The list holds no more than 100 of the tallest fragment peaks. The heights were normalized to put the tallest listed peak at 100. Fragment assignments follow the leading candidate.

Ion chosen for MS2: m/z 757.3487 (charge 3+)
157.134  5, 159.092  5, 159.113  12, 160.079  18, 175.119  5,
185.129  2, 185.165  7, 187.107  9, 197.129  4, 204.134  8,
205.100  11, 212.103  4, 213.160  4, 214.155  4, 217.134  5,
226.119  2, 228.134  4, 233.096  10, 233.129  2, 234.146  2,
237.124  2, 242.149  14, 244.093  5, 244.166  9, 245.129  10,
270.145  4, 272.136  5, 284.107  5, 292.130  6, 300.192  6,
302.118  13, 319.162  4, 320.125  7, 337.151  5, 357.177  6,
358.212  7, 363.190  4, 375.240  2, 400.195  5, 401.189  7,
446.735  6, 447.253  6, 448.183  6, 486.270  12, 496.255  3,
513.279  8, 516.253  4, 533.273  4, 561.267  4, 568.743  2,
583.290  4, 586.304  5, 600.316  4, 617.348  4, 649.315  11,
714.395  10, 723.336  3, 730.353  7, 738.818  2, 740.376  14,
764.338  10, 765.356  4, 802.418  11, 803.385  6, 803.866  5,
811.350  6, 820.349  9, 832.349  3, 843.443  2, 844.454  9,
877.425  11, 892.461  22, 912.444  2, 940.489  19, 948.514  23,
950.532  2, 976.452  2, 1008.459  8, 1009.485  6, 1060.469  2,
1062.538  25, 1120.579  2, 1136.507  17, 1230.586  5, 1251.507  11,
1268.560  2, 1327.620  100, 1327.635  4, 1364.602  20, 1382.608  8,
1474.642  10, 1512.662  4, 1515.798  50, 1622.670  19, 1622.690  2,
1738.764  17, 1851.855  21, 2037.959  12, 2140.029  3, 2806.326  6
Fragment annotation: [(204.134, "y2"), (319.162, "y3"), (447.253, "y4"), (649.315, "y6"), (764.338, "y7"), (877.425, "y8"), (1008.459, "y9"), (1268.560, "y11"), (1382.608, "y12"), (820.349, "y14++"), (1738.764, "y15"), (1851.855, "y16"), (2037.959, "y18"), (233.096, "b2"), (320.125, "b3"), (976.452, "b17++"), (187.107, "y2-NH3"), (1251.507, "y11-NH3"), (1364.602, "y12-H2O"), (1622.670, "y14-NH3"), (811.350, "y14-H2O++"), (302.118, "b3-H2O"), (401.189, "b4-H2O"), (205.100, "a2"), (292.130, "a3"), (300.192, "SVL internal"), (357.177, "VQE internal")]
Proposed peptide: MTSVLVQENMEMLDSDKDGK
Chance of being right: 0.99
Competing matches: none
Theoretical neutral mass: 2269.0276 Da | Bond coverage: 14 of 19 | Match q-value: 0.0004 | Taxon: Nematostella vectensis | Precursor neutral mass: 2269.024 Da | Order not fixed by the main ion series: M1-T2, Q7-E8, M10-E11, S15-D16, G19-K20

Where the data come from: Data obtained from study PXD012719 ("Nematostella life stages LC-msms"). Taxon: Nematostella vectensis. Cleaved with trypsin. For these measurements the instrument was Q Exactive. Fragment peaks have been charge-reduced to 1+ wherever their charge could be determined.